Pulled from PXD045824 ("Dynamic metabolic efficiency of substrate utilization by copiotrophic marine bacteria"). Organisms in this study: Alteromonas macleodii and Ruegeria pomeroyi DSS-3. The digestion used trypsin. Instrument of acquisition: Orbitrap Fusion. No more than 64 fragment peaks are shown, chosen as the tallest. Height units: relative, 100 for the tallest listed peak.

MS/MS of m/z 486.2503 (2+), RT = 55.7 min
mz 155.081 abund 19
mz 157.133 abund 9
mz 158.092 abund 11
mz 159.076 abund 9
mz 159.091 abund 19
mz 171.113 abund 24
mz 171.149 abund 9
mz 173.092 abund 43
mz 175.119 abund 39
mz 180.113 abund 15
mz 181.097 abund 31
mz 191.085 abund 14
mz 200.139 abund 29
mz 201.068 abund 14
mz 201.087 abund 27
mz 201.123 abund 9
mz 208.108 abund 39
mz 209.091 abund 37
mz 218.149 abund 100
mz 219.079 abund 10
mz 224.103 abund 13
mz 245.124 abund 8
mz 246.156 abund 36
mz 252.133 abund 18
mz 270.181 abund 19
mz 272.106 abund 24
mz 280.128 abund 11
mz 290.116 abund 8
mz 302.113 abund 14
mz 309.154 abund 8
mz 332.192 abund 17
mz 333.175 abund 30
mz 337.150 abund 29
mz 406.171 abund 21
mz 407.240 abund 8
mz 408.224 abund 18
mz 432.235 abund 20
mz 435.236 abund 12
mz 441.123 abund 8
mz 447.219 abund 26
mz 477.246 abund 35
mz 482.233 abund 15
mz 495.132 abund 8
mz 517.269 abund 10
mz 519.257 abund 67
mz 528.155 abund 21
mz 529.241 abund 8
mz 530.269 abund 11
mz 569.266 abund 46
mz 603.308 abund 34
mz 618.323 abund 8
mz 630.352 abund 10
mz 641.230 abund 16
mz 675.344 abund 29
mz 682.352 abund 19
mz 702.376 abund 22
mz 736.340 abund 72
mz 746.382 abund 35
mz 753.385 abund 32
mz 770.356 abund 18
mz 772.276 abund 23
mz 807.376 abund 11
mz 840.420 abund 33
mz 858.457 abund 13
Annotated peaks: 218.149 -> y2 +AK, 333.175 -> y3 +D, 519.257 -> y4 +W, 618.323 -> y5 +V, 675.344 -> y6 +G, 746.382 -> y7 +A, 200.139 -> y2-H2O, 201.123 -> y2-NH3, 208.108 -> b2-H2O, 209.091 -> b2-NH3, 280.128 -> b3-NH3, 337.150 -> b4-NH3, 435.236 -> b5-H2O, 736.340 -> b7-H2O, 807.376 -> b8-H2O, 477.246 -> prec-H2O++, 159.091 -> Imm-W
Best hit: QPAGVWDAK, probability 99%
Elemental formula: C44H66N12O13 | Calculated monoisotopic mass: 970.4872 Da | Intensity explained: 39% | Bond coverage: 6 of 8 | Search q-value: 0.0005 | Protein's organism: Ruegeria pomeroyi | Measured neutral mass: 970.486 Da
Probably co-isolated: MSALSGYSR [z=2] - 175.119 -> y1, 219.079 -> b2, 290.116 -> b3, 482.233 -> y4, 569.266 -> y5, 682.352 -> y6, 753.385 -> y7, 840.420 -> y8